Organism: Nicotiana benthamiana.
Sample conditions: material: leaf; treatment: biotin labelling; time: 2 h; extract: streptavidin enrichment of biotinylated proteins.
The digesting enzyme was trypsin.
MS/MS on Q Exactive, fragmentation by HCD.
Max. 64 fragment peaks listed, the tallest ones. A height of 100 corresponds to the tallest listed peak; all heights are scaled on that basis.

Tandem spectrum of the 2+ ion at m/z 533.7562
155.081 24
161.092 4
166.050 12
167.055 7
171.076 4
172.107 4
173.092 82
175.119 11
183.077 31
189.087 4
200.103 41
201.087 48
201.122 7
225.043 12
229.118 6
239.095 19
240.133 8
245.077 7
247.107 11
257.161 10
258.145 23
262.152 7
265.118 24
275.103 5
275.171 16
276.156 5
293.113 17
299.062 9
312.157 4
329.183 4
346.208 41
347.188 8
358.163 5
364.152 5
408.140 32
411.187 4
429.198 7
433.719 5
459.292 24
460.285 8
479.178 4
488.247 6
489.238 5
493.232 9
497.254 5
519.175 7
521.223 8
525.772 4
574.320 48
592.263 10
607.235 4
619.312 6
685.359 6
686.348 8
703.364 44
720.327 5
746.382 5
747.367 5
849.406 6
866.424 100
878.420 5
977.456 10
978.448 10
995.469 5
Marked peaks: internal AQ-CO (172.107); a2 (173.092); b2-H2O (183.077); internal AQ (200.103); b2 (201.087); internal DI-CO (201.122); internal DI (229.118); internal ED (245.077); y2-H2O (257.161); y2-NH3 (258.145); internal Q[Deamidated]Y-CO (265.118); y2 (275.171); internal Q[Deamidated]Y (293.113); y3-NH3 (329.183); y3 (346.208); internal EDI (358.163); b3 (364.152); internal YED (408.140); internal EDIA (429.198); y7++ (433.719); y4 (459.292); y8-H2O++ (489.238); internal YEDI (521.223); y5 (574.320); y6-H2O (685.359); y6 (703.364); y7-NH3 (849.406); y7 (866.424); y8-H2O (977.456); y8-NH3 (978.448); y8 (995.469)
Candidates, best first:
  AQ[Deamidated]YEDIAQK (98%)
Mods: deamidation on Q2 | Theoretical neutral mass: 1065.4979 Da | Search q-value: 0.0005 | Protein: Keratin, type II cytoskeletal 1 (KRT1, P04264) | Location: 356-364